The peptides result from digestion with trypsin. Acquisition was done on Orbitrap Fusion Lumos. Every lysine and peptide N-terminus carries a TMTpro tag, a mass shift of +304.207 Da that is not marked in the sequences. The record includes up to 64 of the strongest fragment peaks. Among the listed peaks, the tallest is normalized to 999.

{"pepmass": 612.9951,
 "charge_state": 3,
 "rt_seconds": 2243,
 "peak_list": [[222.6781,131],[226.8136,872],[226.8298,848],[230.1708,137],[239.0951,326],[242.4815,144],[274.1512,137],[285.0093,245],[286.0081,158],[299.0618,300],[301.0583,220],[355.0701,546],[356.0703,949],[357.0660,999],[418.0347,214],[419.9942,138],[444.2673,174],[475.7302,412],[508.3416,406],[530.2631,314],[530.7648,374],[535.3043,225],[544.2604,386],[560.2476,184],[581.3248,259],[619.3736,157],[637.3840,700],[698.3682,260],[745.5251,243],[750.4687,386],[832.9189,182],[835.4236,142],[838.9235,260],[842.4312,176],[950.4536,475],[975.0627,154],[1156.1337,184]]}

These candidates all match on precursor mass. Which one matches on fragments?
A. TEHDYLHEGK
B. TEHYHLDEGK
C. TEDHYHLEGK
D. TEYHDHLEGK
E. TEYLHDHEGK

D, which is TEYHDHLEGK.

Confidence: 99%
Assigned peaks: 444.2673 -> y5^2+; 475.7302 -> b5^2+; 508.3416 -> y2; 535.3043 -> b2; 544.2604 -> b6^2+; 619.3736 -> y3-H2O; 637.3840 -> y3; 698.3682 -> b3; 750.4687 -> y4; 835.4236 -> b4; 950.4536 -> b5